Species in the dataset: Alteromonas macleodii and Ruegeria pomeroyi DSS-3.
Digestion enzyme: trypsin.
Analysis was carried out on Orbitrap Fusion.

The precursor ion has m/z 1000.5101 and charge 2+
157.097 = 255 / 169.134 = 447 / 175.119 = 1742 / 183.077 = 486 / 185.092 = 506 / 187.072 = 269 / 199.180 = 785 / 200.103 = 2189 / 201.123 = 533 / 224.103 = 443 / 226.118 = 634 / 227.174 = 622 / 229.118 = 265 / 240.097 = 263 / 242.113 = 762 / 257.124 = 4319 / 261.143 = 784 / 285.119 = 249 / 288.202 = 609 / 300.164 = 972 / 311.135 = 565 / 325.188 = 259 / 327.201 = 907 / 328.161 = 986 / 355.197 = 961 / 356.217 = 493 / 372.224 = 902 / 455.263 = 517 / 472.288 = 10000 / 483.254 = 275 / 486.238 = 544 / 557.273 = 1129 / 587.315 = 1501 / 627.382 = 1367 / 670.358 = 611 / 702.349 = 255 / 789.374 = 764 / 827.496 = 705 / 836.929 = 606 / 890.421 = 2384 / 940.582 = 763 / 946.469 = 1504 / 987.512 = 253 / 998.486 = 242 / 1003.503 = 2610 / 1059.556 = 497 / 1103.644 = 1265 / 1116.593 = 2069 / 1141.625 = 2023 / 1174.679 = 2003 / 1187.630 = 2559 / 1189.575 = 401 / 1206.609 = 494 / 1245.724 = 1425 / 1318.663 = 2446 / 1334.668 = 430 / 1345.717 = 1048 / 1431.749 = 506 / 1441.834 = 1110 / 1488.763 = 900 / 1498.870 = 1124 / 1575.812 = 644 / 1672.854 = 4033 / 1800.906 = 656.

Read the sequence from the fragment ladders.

Precursor at m/z 1000.5101 and 2+, hence neutral mass 1999.006 Da.

y series | from C-terminus | start H2O + H+ (19.018):
y1 175.119: +156.101 = R
y2 288.202: +113.083 = L/I
y4 472.288: +184.086 = tentatively P + S, order unknown
y5 587.315: +115.027 = D
y6 702.349: +115.034 = D
y7 789.374: +87.025 = S
y8 890.421: +101.047 = T
y9 1003.503: +113.082 = L/I
y10 1116.593: +113.090 = L/I
y11 1187.630: +71.037 = A
y12 1318.663: +131.033 = M
y13 1431.749: +113.086 = L/I
y14 1488.763: +57.014 = G
y15 1575.812: +87.049 = S
y16 1672.854: +97.042 = P
y 1800.906: +128.052 = tentatively Q, or A + G, order unknown
From the final y ion to the whole peptide (MH+): 199.11 = tentatively A + Q, order unknown

Starting from a proton (1.007), the b series reads from the N-terminus:
b2 200.103: +199.096 = tentatively A + Q, order unknown
b3 257.124: +57.021 = G
b4 328.161: +71.037 = A

The steps fix [199.096 Da]GAPSGLMALLTSDD[184.086 Da]LR, where a mass stands for residues that they leave open. Any L could be I.

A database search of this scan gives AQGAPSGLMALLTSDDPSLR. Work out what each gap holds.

199.096: AQ, 199.096 by calculation
184.086: PS, 184.085 by calculation
Peptide mass: 1999.004 Da (calculated).

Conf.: 99%
Peak identities: y1 +R = 175.119, y2 +L = 288.202, y4 +PS = 472.288, y5 +D = 587.315, y6 +D = 702.349, y7 +S = 789.374, y8 +T = 890.421, y9 +L = 1003.503, y10 +L = 1116.593, y11 +A = 1187.630, y12 +M = 1318.663, y13 +L = 1431.749, y14 +G = 1488.763, y15 +S = 1575.812, y16 +P = 1672.854, y16^2 = 836.929, y18 +GA = 1800.906, b2 +AQ = 200.103, b3 +G = 257.124, b4 +A = 328.161, y4-NH3 = 455.263, b2-NH3 = 183.077, b3-NH3 = 240.097, b4-NH3 = 311.135, int(PS-CO) = 157.097, int(PS) = 185.092, int(LL-CO) = 199.180, int(SL) = 201.123, int(PSG-H2O) = 224.103, int(GAP) = 226.118, int(LL) = 227.174, int(PSG) = 242.113, int(PSGL) = 355.197, int(PSGLM) = 486.238, int(PSGLMA) = 557.273